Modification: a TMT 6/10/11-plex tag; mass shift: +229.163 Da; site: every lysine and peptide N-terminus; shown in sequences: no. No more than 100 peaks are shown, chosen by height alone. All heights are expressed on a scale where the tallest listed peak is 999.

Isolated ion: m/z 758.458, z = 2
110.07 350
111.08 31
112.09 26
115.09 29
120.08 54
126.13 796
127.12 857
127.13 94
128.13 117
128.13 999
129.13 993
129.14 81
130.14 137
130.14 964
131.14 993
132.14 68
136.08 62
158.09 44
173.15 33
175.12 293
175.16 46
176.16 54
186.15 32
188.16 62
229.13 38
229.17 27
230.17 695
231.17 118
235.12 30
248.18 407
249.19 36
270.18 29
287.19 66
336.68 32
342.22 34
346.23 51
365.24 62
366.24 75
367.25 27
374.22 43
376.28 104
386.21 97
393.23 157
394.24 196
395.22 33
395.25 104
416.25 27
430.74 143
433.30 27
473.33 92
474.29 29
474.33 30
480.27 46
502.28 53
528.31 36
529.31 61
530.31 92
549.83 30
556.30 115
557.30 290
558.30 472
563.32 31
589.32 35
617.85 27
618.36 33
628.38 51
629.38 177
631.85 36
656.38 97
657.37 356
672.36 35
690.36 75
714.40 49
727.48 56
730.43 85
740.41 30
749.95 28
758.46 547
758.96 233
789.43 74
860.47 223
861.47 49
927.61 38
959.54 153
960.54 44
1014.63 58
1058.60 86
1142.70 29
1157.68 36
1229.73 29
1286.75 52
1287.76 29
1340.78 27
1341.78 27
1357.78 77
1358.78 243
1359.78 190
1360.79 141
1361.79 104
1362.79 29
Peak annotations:
- 175.12: y1 +R
- 727.48: y7
- 927.61: y9 +TV
- 1014.63: y10 +S
- 1142.70: y11 +Q
- 1229.73: y12 +S
- 287.19: b1 +G
- 374.22: b2 +S
- 502.28: b3 +Q
- 589.32: b4 +S
- 690.36: b5 +T
- 789.43: b6 +V
- 860.47: b7 +A
- 959.54: b8 +V
- 1058.60: b9 +V
- 1157.68: b10 +V
- 158.09: y1-NH3
- 229.13: y2-NH3
- 342.22: y3-NH3
- 672.36: b5-H2O
- 346.23: a2
- 474.29: a3
- 749.95: precursor-NH3++
- 758.46: precursor++
- 270.18: int VAV
- 112.09: immonium R-NH3
- 230.17: cleaved tag
- 126.13: tag reporter
- 127.12: tag reporter
- 127.13: tag reporter
- 128.13: tag reporter
- 128.13: tag reporter
- 129.13: tag reporter
- 129.14: tag reporter
- 130.14: tag reporter
- 130.14: tag reporter
- 131.14: tag reporter
- 132.14: tag reporter isotope
- 231.17: cleaved tag isotope
- 758.96: precursor++ isotope
- 861.47: b7 isotope
- 960.54: b8 isotope
Leading candidate: GSQSTVAVVVLAR
Match probability: 99%
Theoretical neutral mass: 1514.8983 Da; Backbone bonds with an ion: 11 of 12; Taxon: Homo sapiens

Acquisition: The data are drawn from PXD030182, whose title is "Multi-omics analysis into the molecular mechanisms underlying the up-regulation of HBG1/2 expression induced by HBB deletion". Sampled organism(s): Homo sapiens. The sample: strain: HUDEP2; material: cells; mixed conditions: wild type and HBB knockout. Digested with trypsin. The measurements used LTQ Orbitrap as the mass spectrometer and HCD for fragmentation.